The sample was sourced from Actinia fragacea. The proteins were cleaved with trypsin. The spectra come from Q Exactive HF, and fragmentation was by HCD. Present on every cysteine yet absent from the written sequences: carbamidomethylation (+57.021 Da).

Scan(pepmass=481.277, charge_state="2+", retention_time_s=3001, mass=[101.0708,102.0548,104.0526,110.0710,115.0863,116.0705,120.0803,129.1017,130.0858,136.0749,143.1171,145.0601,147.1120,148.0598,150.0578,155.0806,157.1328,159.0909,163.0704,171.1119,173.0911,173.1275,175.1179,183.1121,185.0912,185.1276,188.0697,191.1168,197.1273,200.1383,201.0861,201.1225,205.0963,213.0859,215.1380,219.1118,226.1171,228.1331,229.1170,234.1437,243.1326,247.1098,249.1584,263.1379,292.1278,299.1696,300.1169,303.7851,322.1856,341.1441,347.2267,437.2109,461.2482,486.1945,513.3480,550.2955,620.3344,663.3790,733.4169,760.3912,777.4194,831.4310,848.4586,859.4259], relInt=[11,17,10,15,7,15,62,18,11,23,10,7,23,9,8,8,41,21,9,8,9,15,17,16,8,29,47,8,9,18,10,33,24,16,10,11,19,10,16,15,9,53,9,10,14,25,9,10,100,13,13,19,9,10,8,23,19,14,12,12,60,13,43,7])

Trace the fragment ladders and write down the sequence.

The precursor has m/z 481.277 and charge 2+, which gives a neutral mass of 960.539 Da.

y series (read from the C-terminus; start 19.018, water plus a proton):
y1 175.1179: +156.1001 = R
y2 322.1856: +147.0677 = F
y3 437.2109: +115.0253 = D
y4 550.2955: +113.0846 = L/I
y5 663.3790: +113.0835 = L/I
y6 777.4194: +114.0404 = N
y7 848.4586: +71.0392 = A
Last y ion to whole peptide (MH+): 113.09 = L/I

b ladder from the N-terminus, baseline proton = 1.007:
b2 185.1276: +184.1203 = a gap that could be A + L/I
b3 299.1696: +114.0420 = N

Calculated mass 960.539 Da; matched peptide IANLIDFR. Telling L from I takes more than these masses.

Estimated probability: 99%
Fragment ions: 175.1179 y1, 322.1856 y2, 437.2109 y3, 550.2955 y4, 663.3790 y5, 777.4194 y6, 848.4586 y7, 185.1276 b2, 299.1696 b3, 760.3912 y6-NH3, 831.4310 y7-NH3, 157.1328 a2, 120.0803 imm F